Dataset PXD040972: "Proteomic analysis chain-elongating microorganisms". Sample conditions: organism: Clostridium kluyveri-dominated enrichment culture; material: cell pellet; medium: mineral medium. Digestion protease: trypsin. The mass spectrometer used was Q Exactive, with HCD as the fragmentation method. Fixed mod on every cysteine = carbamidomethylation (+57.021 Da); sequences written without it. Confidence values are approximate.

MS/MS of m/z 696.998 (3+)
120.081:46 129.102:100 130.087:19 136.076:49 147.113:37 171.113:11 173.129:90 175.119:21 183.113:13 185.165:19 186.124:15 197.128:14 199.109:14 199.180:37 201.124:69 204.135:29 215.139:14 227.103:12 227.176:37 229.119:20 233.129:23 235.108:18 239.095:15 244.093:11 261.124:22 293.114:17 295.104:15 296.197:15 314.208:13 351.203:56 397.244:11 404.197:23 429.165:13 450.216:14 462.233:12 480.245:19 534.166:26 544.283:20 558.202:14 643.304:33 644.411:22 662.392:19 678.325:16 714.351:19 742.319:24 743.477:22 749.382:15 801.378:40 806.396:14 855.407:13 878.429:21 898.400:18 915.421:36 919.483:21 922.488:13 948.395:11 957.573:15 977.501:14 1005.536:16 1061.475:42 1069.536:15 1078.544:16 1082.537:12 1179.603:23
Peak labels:
147.113	y1 +K
204.135	y2 +G
351.203	y3 +F
480.245	y4 +E
643.304	y5 +Y
714.351	y6 +A
801.378	y7 +S
915.421	y8 +N
229.119	b2 +IN(+0.98)
1061.475	b9
129.102	y1-H2O
130.087	y1-NH3
186.124	y2-H2O
462.233	y4-H2O
898.400	y8-NH3
201.124	a2
429.165	int. PSED
558.202	int. PSEDE
120.081	imm(F)
136.076	imm(Y)
Proposed peptide: IN(+0.98)FKPSEDELNSAYEFGK
Match confidence: 0.98
PTMs: deamidation on N2; Formula: C94H137N21O33; Calculated monoisotopic mass: 2087.9688 Da; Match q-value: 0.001; Precursor neutral mass: 2087.972 Da; Residues whose order the peaks leave open: I1-N2, F3-E9